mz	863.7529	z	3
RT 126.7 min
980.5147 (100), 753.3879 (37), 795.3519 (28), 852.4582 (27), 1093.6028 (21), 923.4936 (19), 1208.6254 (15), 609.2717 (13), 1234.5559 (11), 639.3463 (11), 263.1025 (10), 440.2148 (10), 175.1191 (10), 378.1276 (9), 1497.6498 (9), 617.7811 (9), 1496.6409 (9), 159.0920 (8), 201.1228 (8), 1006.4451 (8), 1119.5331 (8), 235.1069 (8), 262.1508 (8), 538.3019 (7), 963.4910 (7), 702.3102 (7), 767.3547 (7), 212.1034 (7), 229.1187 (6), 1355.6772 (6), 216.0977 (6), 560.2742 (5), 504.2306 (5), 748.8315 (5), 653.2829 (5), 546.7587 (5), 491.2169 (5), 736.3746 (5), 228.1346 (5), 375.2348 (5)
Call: AASQNHWPNLDFDIGAVNTYLSR, probability 0.99
PTMs: none
Explained intensity: 95%
Taxon: Ruegeria pomeroyi
Order not fixed by the main ion series: A1-H6, P8-N9
Annotation:
* 159.0920 = imm W
* 175.1191 = y(1)
* 201.1228 = int LS
* 212.1034 = b(3)-H2O
* 216.0977 = int SQ
* 228.1346 = int NL
* 229.1187 = int LD
* 235.1069 = int DF-CO
* 262.1508 = y(2)
* 263.1025 = int DF
* 375.2348 = y(3)
* 378.1276 = int DFD
* 440.2148 = int PNLD
* 491.2169 = int LDFD
* 538.3019 = y(4)
* 560.2742 = b(10)²⁺
* 609.2717 = b(6)
* 617.7811 = b(11)²⁺
* 639.3463 = y(5)
* 702.3102 = int PNLDFD
* 748.8315 = b(13)²⁺
* 753.3879 = y(6)
* 767.3547 = a(7)
* 795.3519 = b(7)
* 852.4582 = y(7)
* 923.4936 = y(8)
* 963.4910 = y(9)-NH3
* 980.5147 = y(9)
* 1006.4451 = b(9)
* 1093.6028 = y(10)
* 1119.5331 = b(10)
* 1208.6254 = y(11)
* 1234.5559 = b(11)
* 1496.6409 = b(13)
* 1497.6498 = b(13) M+1

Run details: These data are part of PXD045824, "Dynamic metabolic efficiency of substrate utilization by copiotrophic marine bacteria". The study's record names Alteromonas macleodii and Ruegeria pomeroyi DSS-3. Two copiotrophic marine bacteria, Ruegeria pomeroyi DSS-3 and Alteromonas macleodii MIT1002, were grown in batch culture on glucose, acetate, or both at equal carbon equivalents. Growth, uptake, respiration and gene and protein expression were followed through the growth cycle to understand determinants of bacterial growth and carbon use efficiency. Proteomes of biological triplicates were measured by label-free LC-MS/MS. Sample details: strain: DSS-3; material: cells; medium: acetate. Proteins were subjected to digestion with trypsin. Acquisition was done on Orbitrap Fusion.